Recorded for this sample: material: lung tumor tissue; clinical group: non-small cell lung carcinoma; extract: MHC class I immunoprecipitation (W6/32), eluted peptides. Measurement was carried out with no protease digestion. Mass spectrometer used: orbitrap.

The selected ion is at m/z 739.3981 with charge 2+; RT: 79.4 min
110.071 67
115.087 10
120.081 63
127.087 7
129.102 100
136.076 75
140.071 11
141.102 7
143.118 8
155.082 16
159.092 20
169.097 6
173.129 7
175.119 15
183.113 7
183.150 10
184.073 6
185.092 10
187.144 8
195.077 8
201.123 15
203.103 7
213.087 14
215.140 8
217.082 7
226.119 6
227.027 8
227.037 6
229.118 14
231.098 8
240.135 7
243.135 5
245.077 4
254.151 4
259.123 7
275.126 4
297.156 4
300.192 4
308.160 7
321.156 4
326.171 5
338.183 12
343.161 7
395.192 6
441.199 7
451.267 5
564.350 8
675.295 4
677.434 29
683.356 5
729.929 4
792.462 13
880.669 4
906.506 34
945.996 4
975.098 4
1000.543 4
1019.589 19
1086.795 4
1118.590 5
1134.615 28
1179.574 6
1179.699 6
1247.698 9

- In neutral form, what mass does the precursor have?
  1476.782 Da = 2 × (m/z − 1.00728).

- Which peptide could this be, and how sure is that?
  ETLDLNDLLIYR
Reliability: 99%

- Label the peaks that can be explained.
  - immonium Y, 136.076
- y(7), 906.506
- y(5), 677.434
- y(9), 1134.615
- y(8), 1019.589
- y(1), 175.119
- b(2)-H2O, 213.087
- y(6), 792.462
- y(2), 338.183
- y(10), 1247.698
- b(2), 231.098
- y(4), 564.350
- DLN internal, 343.161
- a(2), 203.103
- b(4)-H2O, 441.199
- y(3), 451.267
- b(3)-H2O, 326.171
- y(2)-NH3, 321.156

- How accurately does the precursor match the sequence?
  The deviation from the calculated m/z of 739.3985 is -0.5 ppm.

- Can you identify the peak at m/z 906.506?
  At m/z 906.506: y(7), corresponding to the last 7 residues (NDLLIYR), charge 1+.